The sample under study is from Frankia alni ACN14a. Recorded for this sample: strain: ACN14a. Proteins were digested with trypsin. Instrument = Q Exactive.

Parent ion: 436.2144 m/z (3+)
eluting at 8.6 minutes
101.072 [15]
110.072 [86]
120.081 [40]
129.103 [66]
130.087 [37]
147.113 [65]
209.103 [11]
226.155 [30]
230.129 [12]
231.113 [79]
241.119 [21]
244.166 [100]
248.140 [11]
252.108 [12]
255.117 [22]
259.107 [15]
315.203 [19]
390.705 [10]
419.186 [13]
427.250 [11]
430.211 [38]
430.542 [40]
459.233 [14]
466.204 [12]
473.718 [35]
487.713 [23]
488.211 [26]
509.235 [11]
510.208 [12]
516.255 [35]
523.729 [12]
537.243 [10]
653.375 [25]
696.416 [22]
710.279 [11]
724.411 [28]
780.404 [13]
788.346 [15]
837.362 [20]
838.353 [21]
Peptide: QFGGHAEQHAPK 99%
PTMs: none; Calculated monoisotopic mass: 1305.6214 Da; Mass error: -0.0 ppm; Bond coverage: 6 of 11; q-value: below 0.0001; Protein: 6-phosphogluconate dehydrogenase (gnd, Q0RQF3); Residues: 328-339; Organism: Frankia alni; Observed mass: 1305.621 Da; Stretches of unproven order: Q1-F2, A6-H9
Peak annotations:
101.072 [15] (a1)
110.072 [86] (immonium H)
120.081 [40] (immonium F)
129.103 [66] (y1-H2O)
130.087 [37] (y1-NH3)
147.113 [65] (y1)
209.103 [11] (int(HA))
226.155 [30] (y2-H2O)
230.129 [12] (?)
231.113 [79] (?)
241.119 [21] (?)
244.166 [100] (y2)
248.140 [11] (a2)
252.108 [12] (int(GGH))
255.117 [22] (b5-H2O²⁺)
259.107 [15] (b2-NH3)
315.203 [19] (y3)
390.705 [10] (y7²⁺)
419.186 [13] (b8-H2O²⁺)
427.250 [11] (?)
430.211 [38] (precursor-H2O³⁺)
430.542 [40] (precursor-NH3³⁺)
459.233 [14] (y8²⁺)
466.204 [12] (int(HAEQ))
473.718 [35] (?)
487.713 [23] (b9-H2O²⁺)
488.211 [26] (b9-NH3²⁺)
509.235 [11] (?)
510.208 [12] (b5-NH3)
516.255 [35] (y10²⁺)
523.729 [12] (b10-NH3²⁺)
537.243 [10] (?)
653.375 [25] (?)
696.416 [22] (?)
710.279 [11] (?)
724.411 [28] (?)
780.404 [13] (y7)
788.346 [15] (?)
837.362 [20] (b8-H2O)
838.353 [21] (b8-NH3)